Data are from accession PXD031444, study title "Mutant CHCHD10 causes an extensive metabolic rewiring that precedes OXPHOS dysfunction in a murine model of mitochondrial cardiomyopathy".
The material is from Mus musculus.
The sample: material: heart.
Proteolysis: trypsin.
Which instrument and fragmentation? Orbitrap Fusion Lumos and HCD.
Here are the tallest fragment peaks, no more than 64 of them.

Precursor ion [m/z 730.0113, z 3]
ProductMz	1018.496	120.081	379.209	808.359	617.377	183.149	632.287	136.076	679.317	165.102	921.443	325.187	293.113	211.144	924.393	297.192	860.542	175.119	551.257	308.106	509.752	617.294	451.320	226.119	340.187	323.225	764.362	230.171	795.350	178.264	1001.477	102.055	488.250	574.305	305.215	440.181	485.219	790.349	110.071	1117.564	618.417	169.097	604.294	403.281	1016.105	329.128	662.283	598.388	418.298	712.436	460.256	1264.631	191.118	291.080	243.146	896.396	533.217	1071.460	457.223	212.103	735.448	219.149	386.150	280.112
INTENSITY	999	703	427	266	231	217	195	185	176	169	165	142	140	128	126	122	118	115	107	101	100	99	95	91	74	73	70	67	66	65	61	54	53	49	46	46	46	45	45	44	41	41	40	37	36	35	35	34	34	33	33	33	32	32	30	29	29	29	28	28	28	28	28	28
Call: FC(cam)PAGVYEFVPLEQGDGFR
Confidence: 0.99
Modifications: carbamidomethylation on C2
Monoisotopic mass: 2187.0095 Da
Explained intensity: 76%
Cleavages seen: 13 of 18
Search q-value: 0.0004
Source protein: Electron transfer flavoprotein-ubiquinone oxidoreductase, mitochondrial (Etfdh, Q921G7)
Location: 559-577
Order taken from the database: F1-C2, P3-G5, G15-D16, G17-F18
Identified fragments: 175.119 -> y1, 379.209 -> y3, 551.257 -> y5, 679.317 -> y6, 808.359 -> y7, 921.443 -> y8, 1018.496 -> y9, 509.752 -> y9²⁺, 1117.564 -> y10, 1264.631 -> y11, 308.106 -> b2, 533.217 -> b5, 632.287 -> b6, 795.350 -> b7, 924.393 -> b8, 1071.460 -> b9, 662.283 -> y6-NH3, 790.349 -> y7-H2O, 1001.477 -> y9-NH3, 280.112 -> a2, 604.294 -> a6, 896.396 -> a8, 169.097 -> internal PA, 183.149 -> internal PL-CO, 211.144 -> internal PL, 226.119 -> internal PAG, 293.113 -> internal YE, 325.187 -> internal PAGV, 329.128 -> internal C(cam)PA, 340.187 -> internal PLE, 386.150 -> internal C(cam)PAG, 440.181 -> internal YEF, 488.250 -> internal PAGVY, 617.294 -> internal PAGVYE, 102.055 -> immonium E, 120.081 -> immonium F, 136.076 -> immonium Y